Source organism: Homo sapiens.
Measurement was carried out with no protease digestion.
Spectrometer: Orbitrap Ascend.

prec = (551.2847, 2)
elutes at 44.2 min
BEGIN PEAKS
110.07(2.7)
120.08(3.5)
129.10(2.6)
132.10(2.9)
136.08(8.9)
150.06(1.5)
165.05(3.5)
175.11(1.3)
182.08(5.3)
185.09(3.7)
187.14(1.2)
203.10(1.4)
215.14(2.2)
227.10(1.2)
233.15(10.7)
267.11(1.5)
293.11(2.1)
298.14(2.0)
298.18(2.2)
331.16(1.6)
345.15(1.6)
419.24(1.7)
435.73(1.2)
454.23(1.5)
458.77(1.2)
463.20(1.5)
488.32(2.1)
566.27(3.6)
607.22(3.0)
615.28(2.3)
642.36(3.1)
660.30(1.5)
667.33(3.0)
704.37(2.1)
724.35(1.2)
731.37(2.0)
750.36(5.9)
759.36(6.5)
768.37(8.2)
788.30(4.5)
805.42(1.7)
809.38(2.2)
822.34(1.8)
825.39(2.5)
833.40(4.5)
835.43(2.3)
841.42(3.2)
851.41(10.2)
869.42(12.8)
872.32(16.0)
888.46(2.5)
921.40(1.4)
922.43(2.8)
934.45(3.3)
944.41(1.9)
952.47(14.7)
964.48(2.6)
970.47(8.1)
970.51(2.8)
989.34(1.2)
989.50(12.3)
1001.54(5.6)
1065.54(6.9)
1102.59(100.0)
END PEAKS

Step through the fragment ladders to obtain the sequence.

The 2+ precursor at m/z 551.2847 corresponds to a neutral mass of 1100.555 Da.

b ions, from the N-terminus, starting at a proton (1.007):
b(n) 419.24: +418.23 = an unassigned stretch
b(n) 566.27: +147.03 = M(+15.99)
b(n) 667.33: +101.06 = T
b(n) 768.37: +101.04 = T
b(n) 869.42: +101.05 = T
b(n) 970.47: +101.05 = T
Spacing between the final b ion and MH+ minus water: 113.08 = L/I

Partial sequence: (418.23 Da)M(+15.99)TTTTL. Read L as L or I.

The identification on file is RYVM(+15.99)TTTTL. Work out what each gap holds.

RYV accounts for the 418.23 gap (calc. 418.233).
Calculated mass 1100.554 Da; observed 1100.555 Da.

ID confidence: 99%
Labelled peaks: y1+ = 132.10 | Y immonium = 136.08 | y2-H2O+ = 215.14 | y2+ = 233.15 | b3+ = 419.24 | b4+ = 566.27 | b5+ = 667.33 | b6-CH4SO+ = 704.37 | b6-H2O+ = 750.36 | b6+ = 768.37 | b7-CH4SO+ = 805.42 | a7+ = 841.42 | b7-H2O+ = 851.41 | b7+ = 869.42 | b8-H2O+ = 952.47 | b8+ = 970.47